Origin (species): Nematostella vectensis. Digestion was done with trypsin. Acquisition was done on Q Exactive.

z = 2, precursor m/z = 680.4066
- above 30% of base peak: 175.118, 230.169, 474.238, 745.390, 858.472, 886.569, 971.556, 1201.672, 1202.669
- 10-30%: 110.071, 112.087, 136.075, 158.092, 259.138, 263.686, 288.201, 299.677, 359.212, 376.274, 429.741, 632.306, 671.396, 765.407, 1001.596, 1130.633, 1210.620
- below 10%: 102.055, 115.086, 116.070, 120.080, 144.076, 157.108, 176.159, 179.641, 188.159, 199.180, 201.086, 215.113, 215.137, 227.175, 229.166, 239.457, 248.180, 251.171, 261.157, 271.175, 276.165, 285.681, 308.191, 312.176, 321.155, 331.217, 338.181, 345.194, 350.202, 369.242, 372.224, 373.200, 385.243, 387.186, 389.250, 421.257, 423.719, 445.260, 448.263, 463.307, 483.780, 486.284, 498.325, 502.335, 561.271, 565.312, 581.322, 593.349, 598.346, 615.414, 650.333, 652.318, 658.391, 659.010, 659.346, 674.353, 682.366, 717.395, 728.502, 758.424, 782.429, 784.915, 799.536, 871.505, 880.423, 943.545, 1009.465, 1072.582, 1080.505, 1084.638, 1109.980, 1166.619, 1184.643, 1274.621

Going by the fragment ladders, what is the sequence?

From precursor m/z 680.4066 and charge 2+, the neutral mass comes to 1358.799 Da.

The y ions, taken from the C-terminus, build up from water plus a proton (19.018):
y1 175.118: +156.100 = R
y2 276.165: +101.047 = T
y3 389.250: +113.085 = L/I
y4 502.335: +113.085 = L/I
y5 615.414: +113.079 = L/I
y6 728.502: +113.088 = L/I
y7 799.536: +71.034 = A
y8 886.569: +87.033 = S
y9 1001.596: +115.027 = D
Going from the last y ion to the whole peptide (MH+): 358.21 = E with the terminal +229.16

Beginning at a proton (1.007), read the b ions from the N-terminus:
b1 359.212: +358.205 = E with the terminal +229.16
b2 474.238: +115.026 = D
b3 561.271: +87.033 = S
b4 632.306: +71.035 = A
b5 745.390: +113.084 = L/I
b6 858.472: +113.082 = L/I
b7 971.556: +113.084 = L/I
b8 1084.638: +113.082 = L/I
Remainder from the last b ion to MH+ minus water: 257.16 = possibly R + T

The peptide comes out as (tmt)-EDSALILITR, calculated mass 1358.797 Da. The masses do not tell L from I, so that choice is not read from the ladders.

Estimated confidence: confident
Peak identities:
175.118: y1
745.390: b5
858.472: b6
230.169: cleaved tag
971.556: b7
886.569: y8
474.238: b2
632.306: b4
259.138: y2-NH3
671.396: parent-H2O++
158.092: y1-NH3
359.212: b1
112.087: immonium R-NH3
1001.596: y9
276.165: y2
331.217: a1
561.271: b3
799.536: y7
227.175: int LI
102.055: immonium E
1084.638: b8
385.243: int SALI
372.224: y3-NH3
502.335: y4
215.137: int IT
389.250: y3
717.395: a5
615.414: y5
157.108: y1-H2O
387.186: int DSAL
728.502: y6
199.180: int LI-CO